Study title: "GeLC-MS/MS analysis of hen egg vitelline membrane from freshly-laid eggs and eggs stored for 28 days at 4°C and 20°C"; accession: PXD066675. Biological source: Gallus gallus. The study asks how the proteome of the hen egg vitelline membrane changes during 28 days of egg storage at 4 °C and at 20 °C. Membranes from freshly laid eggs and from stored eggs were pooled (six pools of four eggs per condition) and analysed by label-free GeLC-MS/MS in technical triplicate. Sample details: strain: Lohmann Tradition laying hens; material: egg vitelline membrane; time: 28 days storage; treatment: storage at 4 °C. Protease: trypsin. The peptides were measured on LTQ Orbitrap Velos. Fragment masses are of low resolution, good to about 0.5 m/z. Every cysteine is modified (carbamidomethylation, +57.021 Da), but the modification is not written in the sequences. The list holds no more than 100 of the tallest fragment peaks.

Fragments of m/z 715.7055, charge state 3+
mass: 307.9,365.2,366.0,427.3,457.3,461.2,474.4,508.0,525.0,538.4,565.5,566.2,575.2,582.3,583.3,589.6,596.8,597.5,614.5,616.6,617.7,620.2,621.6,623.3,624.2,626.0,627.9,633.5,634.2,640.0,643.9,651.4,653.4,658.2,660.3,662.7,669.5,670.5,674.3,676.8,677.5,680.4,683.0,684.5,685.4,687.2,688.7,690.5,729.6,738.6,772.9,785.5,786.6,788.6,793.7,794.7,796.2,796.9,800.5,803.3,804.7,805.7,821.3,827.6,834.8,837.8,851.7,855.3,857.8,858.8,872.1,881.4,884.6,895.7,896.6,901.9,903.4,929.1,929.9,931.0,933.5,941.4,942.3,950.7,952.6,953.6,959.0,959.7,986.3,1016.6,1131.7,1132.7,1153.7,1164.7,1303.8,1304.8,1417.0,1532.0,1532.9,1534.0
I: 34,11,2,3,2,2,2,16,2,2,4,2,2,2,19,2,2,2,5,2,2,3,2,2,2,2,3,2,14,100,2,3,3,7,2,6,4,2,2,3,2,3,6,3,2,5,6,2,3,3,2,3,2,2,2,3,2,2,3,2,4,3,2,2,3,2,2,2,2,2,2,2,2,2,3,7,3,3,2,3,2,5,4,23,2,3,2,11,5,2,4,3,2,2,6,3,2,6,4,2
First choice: VEPSQFGRDDTALN[+0.9840]GIRLR
Confidence: almost certain, 98%
Alternative assignments: none found
Modified residues: deamidation on N14; Chemical formula: C91H149N29O31; Matched intensity: 42%; Bonds covered: 8 of 18; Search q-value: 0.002; From protein: Vitelline membrane outer layer protein 1 (VMO1, P41366)
Peak annotations:
- y(5) 2+, 307.9
- y(6) 2+, 365.2
- y(9) 2+, 508.0
- y(17) 3+, 640.0
- b(6), 688.7
- b(8)-NH3, 884.6
- b(18) 2+, 986.3
- b(9), 1016.6
- b(10), 1131.7
- b(10) iso1, 1132.7
- b(12), 1303.8
- b(12) iso1, 1304.8
- b(14), 1532.0
- b(14) iso1, 1532.9